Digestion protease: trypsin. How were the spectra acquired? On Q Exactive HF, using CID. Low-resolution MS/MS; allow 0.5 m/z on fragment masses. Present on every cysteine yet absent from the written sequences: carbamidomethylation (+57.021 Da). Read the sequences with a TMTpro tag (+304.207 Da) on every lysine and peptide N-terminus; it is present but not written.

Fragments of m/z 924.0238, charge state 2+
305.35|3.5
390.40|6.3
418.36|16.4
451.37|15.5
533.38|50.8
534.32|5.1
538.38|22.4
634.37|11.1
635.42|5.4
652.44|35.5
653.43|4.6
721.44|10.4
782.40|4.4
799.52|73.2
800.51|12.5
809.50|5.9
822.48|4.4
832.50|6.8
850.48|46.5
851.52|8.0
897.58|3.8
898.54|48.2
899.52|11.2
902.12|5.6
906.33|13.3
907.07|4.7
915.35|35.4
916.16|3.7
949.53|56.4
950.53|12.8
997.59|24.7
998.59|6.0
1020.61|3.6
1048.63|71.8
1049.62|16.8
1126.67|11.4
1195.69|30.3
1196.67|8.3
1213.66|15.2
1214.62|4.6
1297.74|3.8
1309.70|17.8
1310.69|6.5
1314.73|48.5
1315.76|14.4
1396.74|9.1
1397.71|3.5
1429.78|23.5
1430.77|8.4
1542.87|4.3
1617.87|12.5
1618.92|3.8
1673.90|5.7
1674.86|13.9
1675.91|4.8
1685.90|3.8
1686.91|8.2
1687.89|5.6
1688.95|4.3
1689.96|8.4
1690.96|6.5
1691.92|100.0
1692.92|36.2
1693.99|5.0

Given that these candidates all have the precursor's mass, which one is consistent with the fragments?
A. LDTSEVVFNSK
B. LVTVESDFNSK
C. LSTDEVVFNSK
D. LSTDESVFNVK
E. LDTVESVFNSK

(A)
Matching the b and y ions to the spectrum gives 20 for A, 10 for B, 16 for C, 9 for D and 16 for E.

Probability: 0.99
Ions assigned:
390.40 a1
418.36 b1
451.37 y1
533.38 b2
534.32 b2 M+1
538.38 y2
634.37 b3
652.44 y3
653.43 y3 M+1
721.44 b4
782.40 y4-NH3
799.52 y4
800.51 y4 M+1
822.48 a5
832.50 b5-H2O
850.48 b5
851.52 b5 M+1
898.54 y5
899.52 y5 M+1
915.35 precursor-H2O++
949.53 b6
950.53 b6 M+1
997.59 y6
998.59 y6 M+1
1020.61 a7
1048.63 b7
1049.62 b7 M+1
1126.67 y7
1195.69 b8
1213.66 y8
1214.62 y8 M+1
1297.74 y9-NH3
1309.70 b9
1310.69 b9 M+1
1314.73 y9
1315.76 y9 M+1
1396.74 b10
1397.71 b10 M+1
1429.78 y10
1430.77 y10 M+1